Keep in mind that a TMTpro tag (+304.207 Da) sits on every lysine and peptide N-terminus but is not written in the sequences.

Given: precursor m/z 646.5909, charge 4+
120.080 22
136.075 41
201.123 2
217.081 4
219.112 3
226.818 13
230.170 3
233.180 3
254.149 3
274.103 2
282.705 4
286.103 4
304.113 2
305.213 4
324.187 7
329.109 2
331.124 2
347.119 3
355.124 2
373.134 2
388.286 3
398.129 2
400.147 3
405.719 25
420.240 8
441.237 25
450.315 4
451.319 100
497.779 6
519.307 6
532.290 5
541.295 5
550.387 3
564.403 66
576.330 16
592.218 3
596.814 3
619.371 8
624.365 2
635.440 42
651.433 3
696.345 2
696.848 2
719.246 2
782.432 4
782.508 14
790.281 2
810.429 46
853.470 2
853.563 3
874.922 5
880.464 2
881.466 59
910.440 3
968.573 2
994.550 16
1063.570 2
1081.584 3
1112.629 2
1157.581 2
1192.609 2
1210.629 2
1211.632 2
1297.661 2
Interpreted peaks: 451.32 y1 +K, 564.40 y2 +L, 282.71 y2²⁺, 635.44 y3 +A, 782.51 y4 +F, 968.57 y6 +DA, 1112.63 y8 +GS, 420.24 b1 +D, 519.31 b2 +V, 576.33 b3 +G, 810.43 b5 +AY, 881.47 b6 +A, 994.55 b7 +L, 1081.58 b8 +S, 1210.63 b9 +E, 1297.66 b10 +S, 1063.57 b8-H2O, 1192.61 b9-H2O, 782.43 a5, 853.47 a6, 201.12 int LS, 217.08 int SE, 219.11 int AF, 274.10 int SDA, 286.10 int SES-H2O, 304.11 int SES, 331.12 int GSDA, 347.12 int SGSD, 120.08 immonium F, 136.08 immonium Y, 305.21 whole tag, 1211.63 b9 isotope
Rank 1: DVGAYALSESSSGSDAFALK - 99%
Modified residues: only the fixed ones
Monoisotopic mass: 2582.3361 Da
Error: -0.6 ppm
Share of listed intensity explained: 76%
Source protein: Short/branched chain specific acyl-CoA dehydrogenase, mitochondrial (Bd1973, Q6MLN4)
Residues: 127-146
Stretches of unproven order: A4-Y5, G13-S14, D15-A16

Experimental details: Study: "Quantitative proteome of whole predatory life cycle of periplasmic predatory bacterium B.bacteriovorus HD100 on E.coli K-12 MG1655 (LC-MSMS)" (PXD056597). Sample from Bdellovibrio bacteriovorus HD100. The enzyme used for digestion was trypsin. The experiment used Orbitrap Fusion Lumos as its mass spectrometer.